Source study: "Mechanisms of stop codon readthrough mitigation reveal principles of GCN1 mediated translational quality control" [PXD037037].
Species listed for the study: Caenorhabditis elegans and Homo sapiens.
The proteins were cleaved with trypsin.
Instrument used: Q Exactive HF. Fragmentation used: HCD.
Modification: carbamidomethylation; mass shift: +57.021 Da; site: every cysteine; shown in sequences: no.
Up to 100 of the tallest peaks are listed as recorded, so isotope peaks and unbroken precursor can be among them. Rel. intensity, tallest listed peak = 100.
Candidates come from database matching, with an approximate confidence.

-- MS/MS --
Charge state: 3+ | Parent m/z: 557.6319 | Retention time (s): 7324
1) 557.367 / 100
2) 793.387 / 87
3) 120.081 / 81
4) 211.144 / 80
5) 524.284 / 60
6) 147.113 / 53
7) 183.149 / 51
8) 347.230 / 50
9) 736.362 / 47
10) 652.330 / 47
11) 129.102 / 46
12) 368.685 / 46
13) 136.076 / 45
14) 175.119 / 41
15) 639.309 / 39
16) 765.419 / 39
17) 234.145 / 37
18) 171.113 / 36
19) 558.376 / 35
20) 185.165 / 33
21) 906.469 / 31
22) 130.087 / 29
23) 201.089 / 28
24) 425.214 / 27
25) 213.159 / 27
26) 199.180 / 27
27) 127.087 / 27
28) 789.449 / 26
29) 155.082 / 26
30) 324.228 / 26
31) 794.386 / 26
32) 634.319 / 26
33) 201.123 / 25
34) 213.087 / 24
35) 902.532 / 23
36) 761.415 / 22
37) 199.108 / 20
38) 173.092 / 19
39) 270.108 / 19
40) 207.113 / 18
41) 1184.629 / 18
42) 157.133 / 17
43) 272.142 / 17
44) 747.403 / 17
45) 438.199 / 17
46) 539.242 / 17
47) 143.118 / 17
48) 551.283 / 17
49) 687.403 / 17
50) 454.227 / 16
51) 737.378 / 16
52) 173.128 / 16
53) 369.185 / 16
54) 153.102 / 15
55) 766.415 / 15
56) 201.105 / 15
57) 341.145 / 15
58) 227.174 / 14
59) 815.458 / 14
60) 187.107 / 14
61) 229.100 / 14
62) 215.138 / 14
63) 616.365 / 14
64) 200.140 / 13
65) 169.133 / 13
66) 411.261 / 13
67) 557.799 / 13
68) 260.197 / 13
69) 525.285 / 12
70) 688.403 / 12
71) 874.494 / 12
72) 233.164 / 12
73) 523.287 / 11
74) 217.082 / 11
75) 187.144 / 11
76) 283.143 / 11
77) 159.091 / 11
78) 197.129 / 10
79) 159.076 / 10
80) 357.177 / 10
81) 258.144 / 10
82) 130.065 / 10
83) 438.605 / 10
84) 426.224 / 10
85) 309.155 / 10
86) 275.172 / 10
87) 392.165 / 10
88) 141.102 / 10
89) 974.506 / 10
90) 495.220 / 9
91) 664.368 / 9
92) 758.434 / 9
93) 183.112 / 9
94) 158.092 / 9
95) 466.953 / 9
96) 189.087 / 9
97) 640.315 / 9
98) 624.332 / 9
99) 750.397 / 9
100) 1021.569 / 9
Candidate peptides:
#1 TPPGGELIIGPDVSYR 0.99
Modified residues: none
Elemental formula: C75H119N19O24
Error: +3.8 ppm
Share of listed intensity explained: 35%
Bonds covered: 10 of 15
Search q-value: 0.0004
From protein: Fibronectin type-III domain-containing protein (let-805, Q9UB28)
Position in protein: 1094-1109
Species: Caenorhabditis elegans
Precursor neutral mass: 1669.874 Da
Order taken from the database: T1-P2, P3-E6, S14-Y15
Peak labels: 175.119 = y1; 425.214 = y3; 524.284 = y4; 639.309 = y5; 736.362 = y6; 368.685 = y6 2+; 793.387 = y7; 906.469 = y8; 199.108 = b2; 539.242 = b6; 652.330 = b7; 765.419 = b8; 158.092 = y1-NH3; 634.319 = b7-H2O; 747.403 = b8-H2O; 171.113 = a2; 624.332 = a7; 270.108 = int. GPD; 309.155 = int. PPGG; 341.145 = int. PGGE; 438.199 = int. PPGGE; 454.227 = int. PGGEL; 551.283 = int. PPGGEL; 136.076 = immonium Y; 369.185 = y6 2+ M+1; 525.285 = y4 M+1; 640.315 = y5 M+1; 794.386 = y7 M+1
Further peaks fit a co-eluting peptide: ASTPMYFLSEEIRK, 3+, precursor 557.95. Ions: 147.113 = y1; 159.076 = b2; 357.177 = b4; 761.415 = y6; 874.494 = y7; 1021.569 = y8; 1184.629 = y9